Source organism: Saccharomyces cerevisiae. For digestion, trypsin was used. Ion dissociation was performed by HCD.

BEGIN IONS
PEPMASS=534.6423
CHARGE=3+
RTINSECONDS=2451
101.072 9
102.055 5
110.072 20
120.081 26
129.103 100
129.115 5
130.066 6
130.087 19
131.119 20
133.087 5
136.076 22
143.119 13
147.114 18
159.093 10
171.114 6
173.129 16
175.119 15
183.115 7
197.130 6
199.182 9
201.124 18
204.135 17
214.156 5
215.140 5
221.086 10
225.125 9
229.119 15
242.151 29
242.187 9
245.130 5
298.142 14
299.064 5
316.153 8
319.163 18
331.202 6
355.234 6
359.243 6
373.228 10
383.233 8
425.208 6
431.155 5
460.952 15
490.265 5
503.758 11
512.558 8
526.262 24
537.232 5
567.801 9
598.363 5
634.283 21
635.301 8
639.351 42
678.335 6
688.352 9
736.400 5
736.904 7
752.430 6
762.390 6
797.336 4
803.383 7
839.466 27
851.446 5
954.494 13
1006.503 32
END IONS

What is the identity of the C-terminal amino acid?
Residue: lysine (K).

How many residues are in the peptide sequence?
The peptide has 13 residues.

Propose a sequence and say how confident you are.
LQLLKPFKPW(+31.99)DGK (prob. 90%)

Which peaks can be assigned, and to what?
imm Q 101.07 | imm F 120.08 | y1-H2O 129.10 | y1-NH3 130.09 | y1 147.11 | imm W 159.09 | y2 204.14 | a2 214.16 | b2-NH3 225.13 | b2 242.15 | y3 319.16 | b3 355.23 | int KPF 373.23 | int PW(+31.99)D 431.16 | y8^2 503.76 | y4 537.23 | y9^2 567.80 | y5 634.28 | int PFKPW(+31.99) 688.35 | y12-NH3^2 736.40 | y12-NH3^2 isotope 736.90 | y6 762.39 | y8 1006.50

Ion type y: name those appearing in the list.
y1, y2, y3, y4, y5, y6, y8 and y9.